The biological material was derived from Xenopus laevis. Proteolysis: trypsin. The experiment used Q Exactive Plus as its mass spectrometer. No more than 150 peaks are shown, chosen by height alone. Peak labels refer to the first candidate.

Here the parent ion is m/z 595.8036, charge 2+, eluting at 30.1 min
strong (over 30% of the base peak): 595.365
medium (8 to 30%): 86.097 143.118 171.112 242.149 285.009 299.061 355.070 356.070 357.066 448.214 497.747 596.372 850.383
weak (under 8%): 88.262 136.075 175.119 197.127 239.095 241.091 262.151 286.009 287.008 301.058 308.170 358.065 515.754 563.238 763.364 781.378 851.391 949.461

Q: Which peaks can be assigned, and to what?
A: y1 at 175.119; y2 at 262.151; y4 at 448.214; y5 at 563.238; y7 at 763.364; y8 at 850.383; y9 at 949.461; b2 at 171.112; b3 at 242.149; a2 at 143.118; imm L/I at 86.097; y8 iso1 at 851.391

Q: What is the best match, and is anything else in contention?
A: GLAVSSLDGESR, confident

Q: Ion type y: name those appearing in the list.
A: y1, y2, y4, y5, y7, y8 and y9.

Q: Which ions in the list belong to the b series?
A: b2 and b3.

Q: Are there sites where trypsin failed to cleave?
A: No, none.

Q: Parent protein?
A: Protein PRRC2A isoform X1 (prrc2a.S, A0A8J0TR46), residues 215 to 226 (not unique: other genes encoding it, 3).